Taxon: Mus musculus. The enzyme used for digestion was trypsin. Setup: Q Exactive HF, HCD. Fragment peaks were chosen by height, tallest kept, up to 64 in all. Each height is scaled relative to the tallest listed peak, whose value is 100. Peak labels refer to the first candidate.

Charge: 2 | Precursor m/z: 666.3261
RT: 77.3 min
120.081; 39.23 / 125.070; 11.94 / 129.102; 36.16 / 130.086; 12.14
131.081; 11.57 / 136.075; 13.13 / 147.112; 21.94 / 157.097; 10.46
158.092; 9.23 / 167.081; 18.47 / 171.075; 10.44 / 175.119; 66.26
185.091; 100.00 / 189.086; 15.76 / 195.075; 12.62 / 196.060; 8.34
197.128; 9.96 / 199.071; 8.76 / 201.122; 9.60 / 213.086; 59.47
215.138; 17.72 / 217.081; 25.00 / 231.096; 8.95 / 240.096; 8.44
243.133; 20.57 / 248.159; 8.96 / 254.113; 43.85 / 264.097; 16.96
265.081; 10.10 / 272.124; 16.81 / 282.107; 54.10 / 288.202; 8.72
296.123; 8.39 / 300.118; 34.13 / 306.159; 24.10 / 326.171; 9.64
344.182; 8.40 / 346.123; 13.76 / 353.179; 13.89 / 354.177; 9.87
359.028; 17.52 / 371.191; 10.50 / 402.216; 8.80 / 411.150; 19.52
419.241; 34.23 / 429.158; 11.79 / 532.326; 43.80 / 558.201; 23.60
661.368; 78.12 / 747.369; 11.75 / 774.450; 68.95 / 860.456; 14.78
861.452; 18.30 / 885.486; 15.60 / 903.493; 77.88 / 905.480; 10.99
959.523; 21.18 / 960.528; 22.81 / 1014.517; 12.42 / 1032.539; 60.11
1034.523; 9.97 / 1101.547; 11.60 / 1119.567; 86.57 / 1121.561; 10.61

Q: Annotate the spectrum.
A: y1-NH3 = 158.092 | y1 = 175.119 | a2 = 185.091 | int. SE-CO = 189.086 | b2-H2O = 195.075 | int. SE-H2O = 199.071 | b2 = 213.086 | int. EI-CO = 215.138 | int. SE = 217.081 | int. EI = 243.133 | a3 = 272.124 | b3-H2O = 282.107 | b3 = 300.118 | y2 = 306.159 | int. SEE = 346.123 | y3-NH3 = 402.216 | b4-H2O = 411.150 | y3 = 419.241 | b4 = 429.158 | y4 = 532.326 | b5 = 558.201 | y5 = 661.368 | y6 = 774.450 | y7-H2O = 885.486 | y7 = 903.493 | y8-H2O = 1014.517 | y8 = 1032.539 | y9-H2O = 1101.547 | y9 = 1119.567

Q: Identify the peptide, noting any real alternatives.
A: DPSEEIEILMR (99%)

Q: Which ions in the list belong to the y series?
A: y1, y2, y3, y4, y5, y6, y7, y8 and y9.

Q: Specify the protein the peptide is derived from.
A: Ribosomal protein S6 kinase alpha-6 (Rps6ka6, Q7TPS0), residues 483 to 493.